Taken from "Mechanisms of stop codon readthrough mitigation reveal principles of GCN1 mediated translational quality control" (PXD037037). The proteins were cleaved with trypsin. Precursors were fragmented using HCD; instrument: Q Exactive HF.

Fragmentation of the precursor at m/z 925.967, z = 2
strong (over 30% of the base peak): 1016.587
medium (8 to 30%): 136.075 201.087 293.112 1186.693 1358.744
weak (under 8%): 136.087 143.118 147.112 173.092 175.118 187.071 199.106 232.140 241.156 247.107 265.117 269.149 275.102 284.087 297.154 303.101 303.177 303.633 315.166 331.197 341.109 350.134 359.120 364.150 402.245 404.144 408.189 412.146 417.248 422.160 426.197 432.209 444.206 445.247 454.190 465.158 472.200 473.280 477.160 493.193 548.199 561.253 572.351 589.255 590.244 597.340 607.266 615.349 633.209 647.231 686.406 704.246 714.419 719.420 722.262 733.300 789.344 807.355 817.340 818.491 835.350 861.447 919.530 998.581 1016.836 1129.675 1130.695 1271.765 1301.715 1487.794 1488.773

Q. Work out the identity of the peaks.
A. 175.118: y1, 232.140: y2, 303.177: y3, 402.245: y4, 473.280: y5, 572.351: y6, 719.420: y7, 818.491: y8, 919.530: y9, 1016.587: y10, 1129.675: y11, 1186.693: y12, 1301.715: y13, 1358.744: y14, 1487.794: y15, 201.087: b2, 364.150: b3, 493.193: b4, 722.262: b7, 835.350: b8, 998.581: y10-18, 647.231: b6-18, 704.246: b7-18, 817.340: b8-18, 173.092: a2, 807.355: a8, 187.071: internal EG, 199.106: internal PT, 265.117: internal EY-28, 275.102: internal EY-18, 293.112: internal EY, 350.134: internal YEG, 359.120: internal EGDG, 417.248: internal VFVA, 445.247: internal PTVF, 465.158: internal YEGD, 615.349: internal PTVFVA, 136.075: imm(Y)

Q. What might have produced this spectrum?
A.
- AEYEGDGIPTVFVAVAGR	0.99